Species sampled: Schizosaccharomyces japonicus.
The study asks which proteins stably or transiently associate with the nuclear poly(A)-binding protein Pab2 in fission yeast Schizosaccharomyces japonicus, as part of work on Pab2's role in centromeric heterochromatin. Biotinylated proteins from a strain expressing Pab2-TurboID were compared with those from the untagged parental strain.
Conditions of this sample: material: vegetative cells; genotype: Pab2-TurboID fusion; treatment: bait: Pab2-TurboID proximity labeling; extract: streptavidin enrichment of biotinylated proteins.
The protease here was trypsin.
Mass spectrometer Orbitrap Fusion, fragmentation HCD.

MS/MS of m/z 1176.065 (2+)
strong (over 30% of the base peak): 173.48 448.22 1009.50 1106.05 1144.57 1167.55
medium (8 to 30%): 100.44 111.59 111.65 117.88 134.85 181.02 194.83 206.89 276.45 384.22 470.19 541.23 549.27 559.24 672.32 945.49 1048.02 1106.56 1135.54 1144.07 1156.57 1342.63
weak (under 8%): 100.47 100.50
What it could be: {"EETQALVDATHFPTYVTPM[Oxidation]GK": "probable"}
Molecular formula: C104H159N25O35S
Monoisotopic mass: 2350.1151 Da
Backbone bonds with an ion: 6 of 20
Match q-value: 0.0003
Source protein: Pyruvate decarboxylase (SJAG_04842, B6K7W8)
Residues: 233-253
Species: Schizosaccharomyces japonicus
Order not fixed by the main ion series: E1-A5, V7-H11, P13-V16, P18-K21
Ion assignments: 384.22 -> y4-64, 448.22 -> y4, 470.19 -> b4-18, 541.23 -> b5-18, 549.27 -> y5, 559.24 -> b5, 672.32 -> b6, 1009.50 -> y9, 1144.07 -> precursor-64(2+), 1156.57 -> y10, 1167.55 -> precursor-17(2+), 1342.63 -> b12